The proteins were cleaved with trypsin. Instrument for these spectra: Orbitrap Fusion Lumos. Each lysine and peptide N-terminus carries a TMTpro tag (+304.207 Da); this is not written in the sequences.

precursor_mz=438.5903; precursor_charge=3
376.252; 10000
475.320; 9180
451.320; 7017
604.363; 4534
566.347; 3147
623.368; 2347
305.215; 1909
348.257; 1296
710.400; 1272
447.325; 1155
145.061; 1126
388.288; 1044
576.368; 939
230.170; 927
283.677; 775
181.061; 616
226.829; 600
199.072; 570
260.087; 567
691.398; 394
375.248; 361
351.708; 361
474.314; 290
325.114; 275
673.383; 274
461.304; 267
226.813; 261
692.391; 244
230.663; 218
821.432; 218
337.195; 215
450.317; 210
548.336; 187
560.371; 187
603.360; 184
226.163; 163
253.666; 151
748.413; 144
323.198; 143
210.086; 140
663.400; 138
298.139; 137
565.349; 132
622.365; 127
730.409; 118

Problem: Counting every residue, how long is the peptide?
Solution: It contains 7 residues.

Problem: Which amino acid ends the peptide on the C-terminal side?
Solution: Lysine, i.e. K.

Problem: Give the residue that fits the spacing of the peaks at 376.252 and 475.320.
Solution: The gap equals 99.068 and corresponds to valine (V), which has a residue mass of 99.068.

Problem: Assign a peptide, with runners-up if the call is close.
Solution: AVESGDK
Estimated probability: 99%

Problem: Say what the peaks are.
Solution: 145.061 internal SG, 226.163 y1 2+, 260.087 internal SGD, 283.677 y2 2+, 305.215 cleaved tag, 348.257 a1, 376.252 b1, 447.325 a2, 451.320 y1, 475.320 b2, 548.336 y2-H2O, 566.347 y2, 576.368 a3, 604.363 b3, 623.368 y3, 663.400 a4, 673.383 b4-H2O, 691.398 b4, 692.391 y4-H2O, 710.400 y4, 730.409 b5-H2O, 748.413 b5, 821.432 y5-H2O

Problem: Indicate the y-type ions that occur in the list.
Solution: y1, y2, y3 and y4.

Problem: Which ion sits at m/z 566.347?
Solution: m/z 566.347 represents y2, namely the last 2 residues (DK), charge 1+.

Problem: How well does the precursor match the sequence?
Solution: m/z calculated: 438.5901. Resulting error: +0.5 ppm.